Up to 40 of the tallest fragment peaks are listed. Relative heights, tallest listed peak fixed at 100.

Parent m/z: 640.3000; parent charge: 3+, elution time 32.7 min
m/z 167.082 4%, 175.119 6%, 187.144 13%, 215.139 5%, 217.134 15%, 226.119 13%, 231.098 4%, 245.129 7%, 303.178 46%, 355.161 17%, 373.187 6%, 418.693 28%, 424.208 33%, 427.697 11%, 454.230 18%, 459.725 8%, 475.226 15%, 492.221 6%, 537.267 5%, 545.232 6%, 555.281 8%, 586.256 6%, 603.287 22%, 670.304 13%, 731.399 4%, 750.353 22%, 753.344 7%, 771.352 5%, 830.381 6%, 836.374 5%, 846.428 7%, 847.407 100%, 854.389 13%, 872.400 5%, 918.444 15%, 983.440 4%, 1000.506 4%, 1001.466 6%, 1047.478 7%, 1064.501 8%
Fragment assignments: y1 (175.119) | y2 (303.178) | y4 (475.226) | y5 (603.287) | y6 (750.353) | y7 (847.407) | y7++ (424.208) | y8 (918.444) | y8++ (459.725) | y9 (1047.478) | b2 (226.119) | b3 (355.161) | b4 (454.230) | b5 (555.281) | b6 (670.304) | b7 (771.352) | b8 (872.400) | y5-NH3 (586.256) | y7-NH3 (830.381) | b5-H2O (537.267) | b7-H2O (753.344) | b8-H2O (854.389) | b9-H2O (983.440) | internal PF-CO (217.134) | internal TE (231.098) | internal PF (245.129) | internal PFQ (373.187) | internal PFQGD (545.232)
Proposed peptide: PQEVTDTTEAPFQGDQR
P(correct): 99%
Calculated monoisotopic mass: 1917.8704 Da
Error: +4.0 ppm
Intensity explained: 81%
Bond coverage: 14 of 16
Protein's organism: Homo sapiens
Precursor neutral mass: 1917.878 Da
Residues whose order the peaks leave open: P1-Q2, G14-D15

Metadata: The sample under study is from Homo sapiens. The fragments were produced by HCD.